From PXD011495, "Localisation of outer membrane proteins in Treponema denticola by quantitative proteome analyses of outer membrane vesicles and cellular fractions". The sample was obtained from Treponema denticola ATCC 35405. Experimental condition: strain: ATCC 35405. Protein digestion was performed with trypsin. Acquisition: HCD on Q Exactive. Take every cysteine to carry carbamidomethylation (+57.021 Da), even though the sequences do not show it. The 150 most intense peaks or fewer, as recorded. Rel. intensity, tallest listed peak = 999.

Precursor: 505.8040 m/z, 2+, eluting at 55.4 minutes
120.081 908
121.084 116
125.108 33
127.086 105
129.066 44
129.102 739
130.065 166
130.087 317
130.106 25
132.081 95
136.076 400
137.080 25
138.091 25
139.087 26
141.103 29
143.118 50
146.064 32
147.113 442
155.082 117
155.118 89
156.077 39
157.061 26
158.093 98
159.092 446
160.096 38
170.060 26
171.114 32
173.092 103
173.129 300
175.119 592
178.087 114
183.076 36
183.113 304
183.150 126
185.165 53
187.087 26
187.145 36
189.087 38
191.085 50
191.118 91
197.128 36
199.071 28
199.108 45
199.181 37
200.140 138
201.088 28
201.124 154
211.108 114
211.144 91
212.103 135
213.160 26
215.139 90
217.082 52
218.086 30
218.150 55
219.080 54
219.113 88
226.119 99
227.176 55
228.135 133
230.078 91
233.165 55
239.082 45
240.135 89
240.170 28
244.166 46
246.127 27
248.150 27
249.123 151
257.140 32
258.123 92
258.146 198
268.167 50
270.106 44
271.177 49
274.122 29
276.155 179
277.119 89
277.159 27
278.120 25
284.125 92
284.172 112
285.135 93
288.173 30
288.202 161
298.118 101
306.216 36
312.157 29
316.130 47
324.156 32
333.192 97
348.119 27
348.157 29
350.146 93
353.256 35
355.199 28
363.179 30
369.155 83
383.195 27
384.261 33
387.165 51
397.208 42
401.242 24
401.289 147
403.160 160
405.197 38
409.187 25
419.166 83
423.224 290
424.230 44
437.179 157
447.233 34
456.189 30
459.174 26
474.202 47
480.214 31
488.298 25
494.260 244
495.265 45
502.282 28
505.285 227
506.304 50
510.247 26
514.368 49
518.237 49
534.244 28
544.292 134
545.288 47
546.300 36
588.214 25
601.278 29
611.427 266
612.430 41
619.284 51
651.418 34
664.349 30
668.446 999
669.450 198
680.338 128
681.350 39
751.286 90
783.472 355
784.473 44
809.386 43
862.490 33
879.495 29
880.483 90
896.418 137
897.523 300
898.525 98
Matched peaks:
  175.119 y1
  288.202 y2
  401.289 y3
  514.368 y4
  611.427 y5
  306.216 y5^2
  668.446 y6
  783.472 y7
  897.523 y8
  228.135 b2
  158.093 y1-17
  271.177 y2-17
  384.261 y3-17
  651.418 y6-17
  879.495 y8-18
  880.483 y8-17
  211.108 b2-17
  480.214 b5-17
  200.140 a2
  268.167 GPI internal
  383.195 DGPI internal
  612.430 y5+i
  669.450 y6+i
  784.473 y7+i
  898.525 y8+i
Rank 1: INDGPIILR (almost certain, 99%)
Mods: none
Protein: Lipoprotein (TDE_1704, Q73M07)
Protein's organism: Treponema denticola
Precursor neutral mass: 1009.593 Da
Stretches of unproven order: none